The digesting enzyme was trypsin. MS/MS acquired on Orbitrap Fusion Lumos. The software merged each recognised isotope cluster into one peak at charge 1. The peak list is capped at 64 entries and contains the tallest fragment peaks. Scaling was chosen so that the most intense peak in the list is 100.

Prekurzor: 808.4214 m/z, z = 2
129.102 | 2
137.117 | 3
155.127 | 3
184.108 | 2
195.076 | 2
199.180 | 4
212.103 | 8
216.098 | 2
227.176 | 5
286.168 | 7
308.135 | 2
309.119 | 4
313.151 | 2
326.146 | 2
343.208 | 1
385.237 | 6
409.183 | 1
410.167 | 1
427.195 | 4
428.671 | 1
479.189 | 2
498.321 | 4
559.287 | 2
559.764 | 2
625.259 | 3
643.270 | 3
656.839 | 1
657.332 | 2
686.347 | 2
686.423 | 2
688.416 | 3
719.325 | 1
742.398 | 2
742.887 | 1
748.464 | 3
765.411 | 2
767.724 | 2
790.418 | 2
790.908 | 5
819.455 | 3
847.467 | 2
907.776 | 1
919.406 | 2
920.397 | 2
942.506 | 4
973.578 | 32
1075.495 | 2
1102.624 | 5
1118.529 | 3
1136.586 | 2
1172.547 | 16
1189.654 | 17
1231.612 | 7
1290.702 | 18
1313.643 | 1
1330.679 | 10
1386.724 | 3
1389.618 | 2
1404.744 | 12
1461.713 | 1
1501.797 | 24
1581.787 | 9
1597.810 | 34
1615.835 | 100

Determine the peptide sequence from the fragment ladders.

A neutral mass of 1614.828 Da follows from the precursor at m/z 808.4214 with charge 2+.

y ladder as read from the C-terminus, with water plus a proton (19.018) as the base:
y1 155.127: +136.109 = K(+8.01)
y2 286.168: +131.041 = M
y3 385.237: +99.069 = V
y4 498.321: +113.084 = L/I
y6 748.464: +250.143 = perhaps H + L/I (order unknown)
y8 973.578: +225.114 = perhaps P + Q (order unknown)
y9 1102.624: +129.046 = E
y10 1189.654: +87.030 = S
y11 1290.702: +101.048 = T
y12 1404.744: +114.042 = N
y13 1501.797: +97.053 = P
Last y -> MH+ (whole peptide): 114.04 = N

b series, N-terminal end first, starting from the mass of a proton (1.007):
b2 212.103: +211.096 = perhaps N + P (order unknown)
b3 326.146: +114.043 = N
b4 427.195: +101.049 = T
b6 643.270: +216.075 = perhaps C + L/I, or D + T, or E + S (order unknown)
b 1118.529: +475.259 = an open gap
b 1231.612: +113.083 = L/I
b 1330.679: +99.067 = V
b 1461.713: +131.034 = M
Interval from the last b ion to the full peptide (MH+ less H2O): 136.11 = K(+8.01)

From these steps alone: NPNTSE[225.114 Da][250.143 Da]LVMK(+8). L = Leu or Ile.

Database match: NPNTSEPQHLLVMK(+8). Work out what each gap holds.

225.114: PQ, 225.111 by calculation
250.143: HL, 250.143 by calculation
The peptide's calculated mass is 1614.828 Da.

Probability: 99%
Assignments:
137.117 → y1-H2O
155.127 → y1
184.108 → a2
195.076 → b2-NH3
199.180 → internal LL-CO
212.103 → b2
216.098 → internal NT
227.176 → internal LL
286.168 → y2
308.135 → b3-H2O
309.119 → b3-NH3
313.151 → internal PNT
326.146 → b3
385.237 → y3
409.183 → b4-H2O
410.167 → b4-NH3
427.195 → b4
498.321 → y4
559.764 → b10++
625.259 → b6-H2O
643.270 → b6
656.839 → b12-H2O++
657.332 → b12-NH3++
688.416 → internal PQHLLV
742.398 → y13-H2O++
742.887 → y13-NH3++
748.464 → y6
973.578 → y8
1102.624 → y9
1118.529 → b10
1189.654 → y10
1231.612 → b11
1290.702 → y11
1313.643 → b12-NH3
1330.679 → b12
1386.724 → y12-H2O
1404.744 → y12
1461.713 → b13
1501.797 → y13
1615.835 → prec